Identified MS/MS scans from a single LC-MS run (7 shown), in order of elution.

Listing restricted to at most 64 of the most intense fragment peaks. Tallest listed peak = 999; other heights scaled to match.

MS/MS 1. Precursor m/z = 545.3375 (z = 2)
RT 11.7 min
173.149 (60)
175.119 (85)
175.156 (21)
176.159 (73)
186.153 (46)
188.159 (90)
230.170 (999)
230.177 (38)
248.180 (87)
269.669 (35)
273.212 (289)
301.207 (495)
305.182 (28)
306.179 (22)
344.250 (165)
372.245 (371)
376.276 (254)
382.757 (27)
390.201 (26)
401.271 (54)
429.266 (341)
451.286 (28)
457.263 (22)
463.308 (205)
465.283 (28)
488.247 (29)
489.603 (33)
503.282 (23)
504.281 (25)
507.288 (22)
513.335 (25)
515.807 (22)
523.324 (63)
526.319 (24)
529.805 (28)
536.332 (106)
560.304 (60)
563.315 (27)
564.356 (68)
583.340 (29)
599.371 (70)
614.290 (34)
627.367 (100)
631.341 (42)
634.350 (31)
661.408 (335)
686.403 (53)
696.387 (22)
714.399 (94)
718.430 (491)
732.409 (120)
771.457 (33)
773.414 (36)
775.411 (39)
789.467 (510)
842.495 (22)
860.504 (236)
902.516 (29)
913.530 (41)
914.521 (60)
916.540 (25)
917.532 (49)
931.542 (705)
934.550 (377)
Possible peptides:
1. [TMT6plex]-AAGPTSK[TMT6plex] (confidence 0.99)
Matched intensity: 63%
Annotation: 230.17 (cleaved tag); 273.21 (a1); 301.21 (b1); 344.25 (a2); 372.25 (b2); 376.28 (y1); 401.27 (a3); 429.27 (b3); 463.31 (y2); 526.32 (b4); 536.33 (p-H2O 2+); 564.36 (y3); 599.37 (a5); 627.37 (b5); 661.41 (y4); 686.40 (a6); 696.39 (b6-H2O); 714.40 (b6); 718.43 (y5); 771.46 (y6-H2O); 789.47 (y6)

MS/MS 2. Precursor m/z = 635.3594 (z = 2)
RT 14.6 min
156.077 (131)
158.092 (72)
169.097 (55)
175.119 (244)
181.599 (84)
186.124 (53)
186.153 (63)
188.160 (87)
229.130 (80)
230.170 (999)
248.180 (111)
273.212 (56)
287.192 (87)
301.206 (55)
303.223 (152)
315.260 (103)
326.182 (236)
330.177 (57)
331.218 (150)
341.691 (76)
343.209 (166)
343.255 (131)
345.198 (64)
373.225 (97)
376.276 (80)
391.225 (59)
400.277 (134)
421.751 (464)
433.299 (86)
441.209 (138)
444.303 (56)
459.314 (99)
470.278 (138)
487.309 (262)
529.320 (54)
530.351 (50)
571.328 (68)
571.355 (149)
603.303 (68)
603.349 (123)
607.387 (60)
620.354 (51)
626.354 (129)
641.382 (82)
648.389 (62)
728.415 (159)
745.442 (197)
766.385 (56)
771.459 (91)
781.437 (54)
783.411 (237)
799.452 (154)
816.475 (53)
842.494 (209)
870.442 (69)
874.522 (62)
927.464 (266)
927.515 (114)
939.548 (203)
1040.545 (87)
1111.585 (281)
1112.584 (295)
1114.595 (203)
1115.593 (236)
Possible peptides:
1. [TMT6plex]-LGSPGSAQPAR (confidence 0.99)
Matched intensity: 46%
Source protein: F-box DNA helicase 1 (Fbh1, A6JLR6)
Organism: Rattus norvegicus
Annotation: 158.09 (y1-NH3); 175.12 (y1); 229.13 (y2-NH3); 230.17 (cleaved tag); 315.26 (a1); 326.18 (y3-NH3); 343.21 (y3); 343.26 (b1); 400.28 (b2); 441.21 (internal PGSAQ); 459.31 (a3); 487.31 (b3); 626.35 (p-H2O 2+); 641.38 (b5); 728.42 (b6); 766.39 (y8-NH3); 771.46 (a7); 781.44 (b7-H2O); 783.41 (y8); 799.45 (b7); 870.44 (y9); 927.46 (y10); 927.52 (b8)

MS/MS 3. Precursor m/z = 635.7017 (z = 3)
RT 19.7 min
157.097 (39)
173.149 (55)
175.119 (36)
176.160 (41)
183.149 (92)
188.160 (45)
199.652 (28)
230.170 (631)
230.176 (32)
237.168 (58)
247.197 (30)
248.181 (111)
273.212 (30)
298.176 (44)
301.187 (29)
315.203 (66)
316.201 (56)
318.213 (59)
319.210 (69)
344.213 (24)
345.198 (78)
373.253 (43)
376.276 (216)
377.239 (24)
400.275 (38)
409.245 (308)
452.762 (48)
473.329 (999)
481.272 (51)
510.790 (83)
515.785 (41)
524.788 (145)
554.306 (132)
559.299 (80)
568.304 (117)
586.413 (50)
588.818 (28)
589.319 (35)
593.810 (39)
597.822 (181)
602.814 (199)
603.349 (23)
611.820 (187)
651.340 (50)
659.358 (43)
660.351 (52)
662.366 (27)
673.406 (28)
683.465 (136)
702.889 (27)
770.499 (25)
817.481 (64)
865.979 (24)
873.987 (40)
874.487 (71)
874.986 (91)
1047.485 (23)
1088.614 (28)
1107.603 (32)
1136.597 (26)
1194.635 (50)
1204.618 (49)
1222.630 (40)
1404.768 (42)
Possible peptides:
1. [TMT6plex]-DK[TMT6plex]DSGSSSPLPK[TMT6plex] (confidence 0.99)
Matched intensity: 67%
Source protein: Glucocorticoid-induced transcript 1 protein (Glcci1, A0A0G2JU60)
Organism: Rattus norvegicus
Annotation: 230.17 (cleaved tag); 237.17 (y2 2+); 298.18 (internal SPL); 345.20 (b1); 376.28 (y1); 377.24 (y5-NH3 2+); 409.25 (b3 2+); 452.76 (b4 2+); 473.33 (y2); 481.27 (b5 2+); 515.79 (b6-H2O 2+); 524.79 (b6 2+); 559.30 (b7-H2O 2+); 568.30 (b7 2+); 586.41 (y3); 593.81 (y10-NH3 2+); 602.81 (b8-H2O 2+); 611.82 (b8 2+); 651.34 (b9-H2O 2+); 660.35 (b9 2+); 683.47 (y4); 770.50 (y5); 817.48 (b3); 1088.61 (y9); 1194.64 (a8); 1204.62 (b8-H2O); 1222.63 (b8)

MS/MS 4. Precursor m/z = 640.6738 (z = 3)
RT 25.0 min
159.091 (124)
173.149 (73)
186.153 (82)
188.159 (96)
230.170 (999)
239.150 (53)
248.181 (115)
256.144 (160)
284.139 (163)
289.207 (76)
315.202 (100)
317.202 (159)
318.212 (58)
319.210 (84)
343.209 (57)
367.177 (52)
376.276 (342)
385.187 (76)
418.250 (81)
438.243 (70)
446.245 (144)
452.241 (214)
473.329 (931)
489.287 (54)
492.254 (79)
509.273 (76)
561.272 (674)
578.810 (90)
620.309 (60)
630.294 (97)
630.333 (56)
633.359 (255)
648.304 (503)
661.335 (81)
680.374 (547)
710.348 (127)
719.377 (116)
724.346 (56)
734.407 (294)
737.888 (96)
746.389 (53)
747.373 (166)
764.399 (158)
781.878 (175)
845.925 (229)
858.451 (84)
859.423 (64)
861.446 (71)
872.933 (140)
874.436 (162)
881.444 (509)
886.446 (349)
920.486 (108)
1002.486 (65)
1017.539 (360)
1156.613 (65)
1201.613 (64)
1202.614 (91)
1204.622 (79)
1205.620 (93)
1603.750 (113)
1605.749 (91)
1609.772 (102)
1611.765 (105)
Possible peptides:
1. [TMT6plex]-SEDSVRPWTC[Carbamidomethyl]PK[TMT6plex] (confidence 0.99)
Matched intensity: 68%
Annotation: 159.09 (imm(W)); 230.17 (cleaved tag); 256.14 (internal PW-CO); 284.14 (internal PW); 289.21 (a1); 317.20 (b1); 343.21 (internal SVR); 367.18 (internal PWT-H2O); 376.28 (y1); 385.19 (internal PWT); 418.25 (a2); 446.25 (b2); 452.24 (b6 2+); 473.33 (y2); 492.25 (b7-NH3 2+); 509.27 (y6 2+); 561.27 (b3); 578.81 (y7-NH3 2+); 620.31 (a4); 630.29 (b4-H2O); 633.36 (y3); 648.30 (b4); 680.37 (y9 2+); 719.38 (a5); 724.35 (b10 2+); 734.41 (y4); 737.89 (y10 2+); 747.37 (b5); 886.45 (b6-NH3); 920.49 (y5); 1017.54 (y6); 1156.61 (y7-NH3)

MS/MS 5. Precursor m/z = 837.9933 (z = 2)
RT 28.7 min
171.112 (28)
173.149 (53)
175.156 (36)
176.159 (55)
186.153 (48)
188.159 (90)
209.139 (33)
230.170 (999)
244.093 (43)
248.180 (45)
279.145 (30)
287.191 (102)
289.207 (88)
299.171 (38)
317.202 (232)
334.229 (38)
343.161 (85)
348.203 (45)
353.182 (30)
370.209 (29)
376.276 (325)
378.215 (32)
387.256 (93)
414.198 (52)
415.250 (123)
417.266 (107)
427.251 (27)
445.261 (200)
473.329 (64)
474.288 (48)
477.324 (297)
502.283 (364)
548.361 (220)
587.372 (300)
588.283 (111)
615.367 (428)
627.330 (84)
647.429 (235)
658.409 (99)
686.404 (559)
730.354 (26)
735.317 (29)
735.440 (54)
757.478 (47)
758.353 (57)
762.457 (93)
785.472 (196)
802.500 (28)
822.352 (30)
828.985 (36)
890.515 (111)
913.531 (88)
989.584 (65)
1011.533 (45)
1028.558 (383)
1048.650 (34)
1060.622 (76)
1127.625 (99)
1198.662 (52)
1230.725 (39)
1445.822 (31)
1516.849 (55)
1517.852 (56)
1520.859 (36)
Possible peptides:
1. [TMT6plex]-SQGLAVQDVATK[TMT6plex] (confidence 0.99)
Matched intensity: 80%
Source protein: AarF domain containing kinase 5 (Adck5, G3V9I7)
Organism: Rattus norvegicus
Annotation: 171.11 (internal GL); 230.17 (cleaved tag); 244.09 (internal QD); 289.21 (a1); 299.17 (internal QGL); 317.20 (b1); 343.16 (internal VQD); 370.21 (internal QGLA); 376.28 (y1); 414.20 (internal AVQD); 417.27 (a2); 427.25 (b2-H2O); 445.26 (b2); 474.29 (a3); 477.32 (y2); 502.28 (b3); 548.36 (y3); 587.37 (a4); 615.37 (b4); 647.43 (y4); 658.41 (a5); 686.40 (b5); 757.48 (a6); 762.46 (y5); 785.47 (b6); 828.99 (p-H2O 2+); 890.52 (y6); 913.53 (b7); 989.58 (y7); 1011.53 (b8-NH3); 1028.56 (b8); 1060.62 (y8); 1127.63 (b9); 1198.66 (b10); 1230.73 (y10)

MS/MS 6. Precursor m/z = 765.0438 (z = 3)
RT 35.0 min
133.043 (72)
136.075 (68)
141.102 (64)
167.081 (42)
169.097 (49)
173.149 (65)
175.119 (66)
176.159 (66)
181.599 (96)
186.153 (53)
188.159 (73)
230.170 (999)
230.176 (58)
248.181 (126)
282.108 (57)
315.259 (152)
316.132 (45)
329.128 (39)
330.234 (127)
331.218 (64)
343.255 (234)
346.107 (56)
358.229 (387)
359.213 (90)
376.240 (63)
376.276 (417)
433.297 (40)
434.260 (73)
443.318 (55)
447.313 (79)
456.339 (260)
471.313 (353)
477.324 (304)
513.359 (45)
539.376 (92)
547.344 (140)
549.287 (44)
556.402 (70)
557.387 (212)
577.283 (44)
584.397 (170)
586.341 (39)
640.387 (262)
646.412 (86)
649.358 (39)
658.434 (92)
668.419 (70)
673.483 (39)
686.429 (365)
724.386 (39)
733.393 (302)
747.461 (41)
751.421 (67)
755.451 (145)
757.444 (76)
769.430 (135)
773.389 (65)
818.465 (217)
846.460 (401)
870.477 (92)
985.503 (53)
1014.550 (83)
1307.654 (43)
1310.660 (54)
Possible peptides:
1. [TMT6plex]-LLTEC[Carbamidomethyl]PAM[Oxidation]M[Oxidation]DTEYTK[TMT6plex] (confidence 0.99)
Matched intensity: 56%
Source protein: Exportin-2 (Cse1l, A0ABK0L107)
Organism: Rattus norvegicus
Annotation: 133.04 (imm(C(cam))); 136.08 (imm(Y)); 230.17 (cleaved tag); 315.26 (a1); 316.13 (internal PAM[Oxidation]); 329.13 (internal C[Carbamidomethyl]PA); 343.26 (b1); 376.28 (y1); 456.34 (b2); 477.32 (y2); 539.38 (b3-H2O); 557.39 (b3); 640.39 (y3); 658.43 (a4); 668.42 (b4-H2O); 686.43 (b4); 751.42 (y4-H2O); 769.43 (y4); 818.47 (a5); 846.46 (b5); 870.48 (y5); 985.50 (y6); 1014.55 (b7)

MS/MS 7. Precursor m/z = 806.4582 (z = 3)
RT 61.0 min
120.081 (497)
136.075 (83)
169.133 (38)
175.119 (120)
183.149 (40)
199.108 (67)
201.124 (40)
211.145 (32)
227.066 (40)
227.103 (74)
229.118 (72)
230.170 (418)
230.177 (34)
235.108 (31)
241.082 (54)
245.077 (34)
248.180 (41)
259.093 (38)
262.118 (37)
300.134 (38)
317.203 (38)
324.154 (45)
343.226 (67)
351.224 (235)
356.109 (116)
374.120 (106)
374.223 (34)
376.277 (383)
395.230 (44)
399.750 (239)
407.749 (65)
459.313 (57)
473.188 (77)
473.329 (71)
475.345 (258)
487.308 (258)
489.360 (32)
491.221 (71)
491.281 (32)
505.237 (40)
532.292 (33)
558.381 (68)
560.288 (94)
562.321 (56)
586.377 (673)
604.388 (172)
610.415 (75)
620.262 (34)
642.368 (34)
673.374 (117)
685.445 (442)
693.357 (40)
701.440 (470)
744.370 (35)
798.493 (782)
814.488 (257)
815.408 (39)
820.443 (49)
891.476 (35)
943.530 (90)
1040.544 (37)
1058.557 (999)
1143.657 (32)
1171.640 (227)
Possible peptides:
1. [TMT6plex]-SGLVVEEDLFSTLPPEVK[TMT6plex] (confidence 0.99)
Matched intensity: 83%
Source protein: Volume-regulated anion channel subunit LRRC8A (Lrrc8a, Q4V8I7)
Organism: Rattus norvegicus
Annotation: 120.08 (imm(F)); 183.15 (internal LP-CO); 199.11 (internal PE-CO); 201.12 (internal VE-CO); 211.15 (internal LP); 227.07 (internal ED-H2O); 227.10 (internal PE); 229.12 (internal VE); 230.17 (cleaved tag); 235.11 (internal FS); 241.08 (internal EE-H2O); 245.08 (internal ED); 259.09 (internal EE); 317.20 (b1); 324.15 (internal PPE); 351.22 (y4 2+); 356.11 (internal EED-H2O); 374.12 (internal EED); 374.22 (b2); 376.28 (y1); 399.75 (y5 2+); 459.31 (a3); 473.19 (internal VEED); 475.35 (y2); 487.31 (b3); 558.38 (a4); 586.38 (b4); 604.39 (y3); 685.45 (b5); 701.44 (y4); 798.49 (y5); 814.49 (b6); 943.53 (b7); 1040.54 (b8-H2O); 1058.56 (b8); 1171.64 (b9)

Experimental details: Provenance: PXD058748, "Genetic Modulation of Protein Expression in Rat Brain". Species of origin: Rattus norvegicus. The sample: material: whole brain. Protease used: trypsin. Measured on Orbitrap Fusion (HCD).